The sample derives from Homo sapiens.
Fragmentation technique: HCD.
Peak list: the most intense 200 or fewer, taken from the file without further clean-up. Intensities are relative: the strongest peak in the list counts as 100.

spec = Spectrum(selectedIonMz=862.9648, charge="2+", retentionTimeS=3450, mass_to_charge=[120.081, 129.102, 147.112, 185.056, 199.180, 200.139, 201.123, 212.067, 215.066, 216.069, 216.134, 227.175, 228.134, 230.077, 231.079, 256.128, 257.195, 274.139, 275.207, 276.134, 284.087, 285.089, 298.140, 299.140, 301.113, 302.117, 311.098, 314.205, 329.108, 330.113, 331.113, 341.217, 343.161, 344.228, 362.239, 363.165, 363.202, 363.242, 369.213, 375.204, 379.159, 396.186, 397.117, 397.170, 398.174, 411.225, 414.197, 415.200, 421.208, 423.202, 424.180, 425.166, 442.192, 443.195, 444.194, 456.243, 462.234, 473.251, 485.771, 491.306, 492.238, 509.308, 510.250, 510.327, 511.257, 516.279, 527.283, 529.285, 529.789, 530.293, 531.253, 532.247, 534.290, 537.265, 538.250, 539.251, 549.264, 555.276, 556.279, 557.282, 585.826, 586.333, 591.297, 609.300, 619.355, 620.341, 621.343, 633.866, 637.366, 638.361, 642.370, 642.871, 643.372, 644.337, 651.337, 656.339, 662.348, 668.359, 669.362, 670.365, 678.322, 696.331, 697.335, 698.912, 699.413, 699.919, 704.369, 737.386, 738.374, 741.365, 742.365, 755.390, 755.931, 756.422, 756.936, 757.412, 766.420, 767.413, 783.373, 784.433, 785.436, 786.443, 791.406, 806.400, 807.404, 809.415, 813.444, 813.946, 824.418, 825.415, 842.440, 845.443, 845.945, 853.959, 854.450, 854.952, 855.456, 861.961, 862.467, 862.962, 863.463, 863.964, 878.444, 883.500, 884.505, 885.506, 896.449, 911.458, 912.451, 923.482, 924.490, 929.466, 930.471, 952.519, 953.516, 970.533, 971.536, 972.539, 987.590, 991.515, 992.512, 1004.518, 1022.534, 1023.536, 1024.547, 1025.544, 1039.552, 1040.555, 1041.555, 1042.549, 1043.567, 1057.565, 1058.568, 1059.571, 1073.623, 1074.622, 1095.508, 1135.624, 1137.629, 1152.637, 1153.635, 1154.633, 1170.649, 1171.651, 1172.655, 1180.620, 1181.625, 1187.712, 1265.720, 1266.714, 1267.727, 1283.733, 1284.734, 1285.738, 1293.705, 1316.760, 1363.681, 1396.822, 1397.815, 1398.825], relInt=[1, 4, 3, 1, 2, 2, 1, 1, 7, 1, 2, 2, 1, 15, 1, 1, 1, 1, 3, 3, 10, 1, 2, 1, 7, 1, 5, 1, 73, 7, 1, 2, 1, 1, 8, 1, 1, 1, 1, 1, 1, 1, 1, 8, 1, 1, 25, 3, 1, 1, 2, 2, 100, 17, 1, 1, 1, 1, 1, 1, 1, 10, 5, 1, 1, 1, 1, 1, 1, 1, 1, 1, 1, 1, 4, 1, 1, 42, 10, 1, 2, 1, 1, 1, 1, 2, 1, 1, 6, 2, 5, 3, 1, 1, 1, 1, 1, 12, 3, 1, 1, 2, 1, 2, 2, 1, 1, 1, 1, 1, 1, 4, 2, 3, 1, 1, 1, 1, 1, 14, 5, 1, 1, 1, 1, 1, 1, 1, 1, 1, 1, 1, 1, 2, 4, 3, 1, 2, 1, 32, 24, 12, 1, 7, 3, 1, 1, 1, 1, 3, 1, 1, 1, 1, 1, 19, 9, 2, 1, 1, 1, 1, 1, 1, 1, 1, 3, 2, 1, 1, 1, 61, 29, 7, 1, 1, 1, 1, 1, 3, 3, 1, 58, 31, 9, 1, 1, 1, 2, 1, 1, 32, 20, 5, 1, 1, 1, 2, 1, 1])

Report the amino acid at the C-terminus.
K = lysine.

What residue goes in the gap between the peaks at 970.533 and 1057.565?
They sit 87.032 apart, and that matches serine (S) (residue mass 87.032).

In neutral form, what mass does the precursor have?
That works out to 1723.915 Da: (m/z − 1.00728) × 2.

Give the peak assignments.
147.112,y1 +K
275.207,y2 +K
362.239,y3 +S
509.308,y4 +F
637.366,y5 +Q
784.433,y6 +F
883.500,y7 +V
970.533,y8 +S
485.771,y8++
1057.565,y9 +S
529.285,y9++
1170.649,y10 +L
585.826,y10++
1283.733,y11 +L
642.370,y11++
1396.822,y12 +L
698.912,y12++
755.931,y13++ +N
813.444,y14++ +D
215.066,b2 +[+42.0106]-GD
329.108,b3 +N
442.192,b4 +L
555.276,b5 +L
668.359,b6 +L
755.390,b7 +S
1363.681,b12
129.102,y1-H2O
257.195,y2-H2O
344.228,y3-H2O
619.355,y5-H2O
620.341,y5-NH3
766.420,y6-H2O
767.413,y6-NH3
952.519,y8-H2O
1039.552,y9-H2O
1152.637,y10-H2O
1265.720,y11-H2O
311.098,b3-H2O
424.180,b4-H2O
425.166,b4-NH3
537.265,b5-H2O
538.250,b5-NH3
651.337,b6-NH3
737.386,b7-H2O
824.418,b8-H2O
923.482,b9-H2O
301.113,a3
414.197,a4
527.283,a5
853.959,precursor-H2O++
854.450,precursor-NH3++
862.962,precursor++
199.180,internal-LL-CO
200.139,internal-NL-CO
201.123,internal-LS
216.134,internal-SK
227.175,internal-LL
228.134,internal-NL
230.077,internal-DN
256.128,internal-SSV-H2O
274.139,internal-SSV
276.134,internal-FQ
314.205,internal-LLS
341.217,internal-NLL
343.161,internal-DNL
363.165,internal-QFS
363.202,internal-FSK
375.204,internal-VFQ
421.208,internal-SSVF
423.202,internal-FQF
456.243,internal-DNLL
462.234,internal-SVFQ
120.081,imm. F
216.069,b2 iso1
231.079,internal-DN iso1
302.117,a3 iso1
330.113,b3 iso1
331.113,b3 iso2
363.242,y3 iso1
415.200,a4 iso1
443.195,b4 iso1
444.194,b4 iso2
529.789,y9++ iso1
530.293,y9++ iso2
539.251,b5-NH3 iso1
556.279,b5 iso1
557.282,b5 iso2
586.333,y10++ iso1
621.343,y5-NH3 iso1
642.871,y11++ iso1
643.372,y11++ iso2
669.362,b6 iso1
670.365,b6 iso2
699.413,y12++ iso1
699.919,y12++ iso2
785.436,y6 iso1
786.443,y6 iso2
813.946,y14++ iso1
825.415,b8-H2O iso1
854.952,precursor-NH3++ iso1
855.456,precursor-NH3++ iso2
863.463,precursor++ iso1
863.964,precursor++ iso2
884.505,y7 iso1
885.506,y7 iso2
924.490,b9-H2O iso1
953.516,y8-H2O iso1
971.536,y8 iso1
972.539,y8 iso2
1040.555,y9-H2O iso1
1041.555,y9-H2O iso2
1058.568,y9 iso1
1059.571,y9 iso2
1153.635,y10-H2O iso1
1154.633,y10-H2O iso2
1171.651,y10 iso1
1172.655,y10 iso2
1266.714,y11-H2O iso1
1267.727,y11-H2O iso2
1284.734,y11 iso1
1285.738,y11 iso2
1397.815,y12 iso1
1398.825,y12 iso2

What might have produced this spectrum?
1. [+42.0106]-GDNLLLSSVFQFSKK, confident, 99%

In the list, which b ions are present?
b2, b3, b4, b5, b6, b7 and b12.